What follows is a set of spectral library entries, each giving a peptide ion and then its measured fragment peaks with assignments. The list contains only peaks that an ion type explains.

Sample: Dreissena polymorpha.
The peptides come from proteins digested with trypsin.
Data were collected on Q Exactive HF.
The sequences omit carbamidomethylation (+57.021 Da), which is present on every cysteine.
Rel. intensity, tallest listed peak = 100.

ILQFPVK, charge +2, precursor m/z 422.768
70.0658;10% P immonium
72.0815;4% V immonium
84.0451;4% Q-NH3 immonium
84.0813;5% K-NH3 immonium
86.0969;100% L/I immonium
101.0713;5% Q immonium
120.0810;7% F immonium
129.1026;9% y1-H2O
130.0861;4% y1-NH3
147.1126;15% y1
169.1334;7% int PV-CO
197.1291;6% int PV
199.1805;21% a2
217.1348;2% int FP-CO
227.1749;4% b2
242.1502;5% int LQ
245.1301;2% int FP
246.1816;2% y2
325.2239;2% y3-H2O
343.2332;26% y3
389.2181;1% int LQF
472.2905;1% y4-H2O
490.3020;8% y4
601.3281;6% y5-NH3
618.3610;2% y5
731.4498;3% y6
Assignment confidence: firm

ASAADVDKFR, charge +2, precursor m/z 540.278
84.0813;21% K-NH3 immonium
115.0867;21% int AA-CO
120.0809;9% F immonium
131.0816;59% a2
141.0656;29% b2-H2O
143.0812;17% int AA
159.0765;65% b2
175.1188;47% y1
212.1028;90% b3-H2O
230.1134;43% b3
244.1292;8% int DK
258.1085;21% int AAD
322.1881;15% y2
332.6906;15% y5^2
345.1420;13% int SAAD
390.2048;23% y6^2
425.7243;39% y7^2
450.2819;66% y3
461.2426;36% y8^2
504.7580;34% y9^2
565.3082;57% y4
664.3766;64% y5
779.4053;100% y6
850.4402;78% y7
921.4791;49% y8
1008.5054;8% y9
Assignment confidence: firm

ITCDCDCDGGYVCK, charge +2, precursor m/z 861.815
129.1021;12% y1-H2O
130.0860;10% y1-NH3
133.0430;45% C(cam) immonium
136.0758;5% Y immonium
147.1127;16% y1
187.1443;32% a2
215.1393;20% b2
260.1074;5% int VC
262.0857;16% int TC
276.0648;32% int CD
289.1321;11% y2-H2O
290.1146;5% y2-NH3
307.1432;100% y2
357.1606;18% b3-H2O
377.1113;12% int TCD
406.2115;30% y3
436.0945;16% int CDC
551.1200;15% int CDCD
569.2714;16% y4
626.2958;11% y5
683.3183;45% y6
754.7454;4% y12^2
798.3415;23% y7
958.3763;30% y8
1073.4041;34% y9
1216.4083;4% y10-NH3
1233.4291;36% y10
1348.4534;43% y11
1609.5194;5% y13
Assignment confidence: firm

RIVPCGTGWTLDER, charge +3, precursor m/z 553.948
127.0866;31% b2-NH3^2
159.0914;66% W immonium
175.1188;34% y1
304.1614;100% y2
341.2663;26% a3
369.2610;89% b3
419.1879;18% y3
532.2765;19% y4
626.3425;15% b5
633.3196;67% y5
683.3658;13% b6
813.4387;13% a8
819.4004;18% y6
823.4219;12% b8-H2O
841.4358;24% b8
876.4164;30% y7
Assignment confidence: firm

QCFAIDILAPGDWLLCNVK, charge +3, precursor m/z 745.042
155.0813;11% int PG
159.0913;58% W immonium
270.1078;62% int PGD
289.0969;11% b2
360.2244;12% y3
419.1335;22% b3-NH3
490.1759;40% b4-NH3
507.1978;11% b4
520.2554;54% y4
569.2706;13% int PGDWL
601.3039;54% y10^2
603.2593;12% b5-NH3
633.3395;57% y5
717.2994;38% b6-H2O
718.2938;13% b6-NH3
735.3118;79% b6
848.3907;44% b7
932.5012;29% y7
1104.5486;30% y9
1201.6062;100% y10
1272.6266;10% y11
Assignment confidence: firm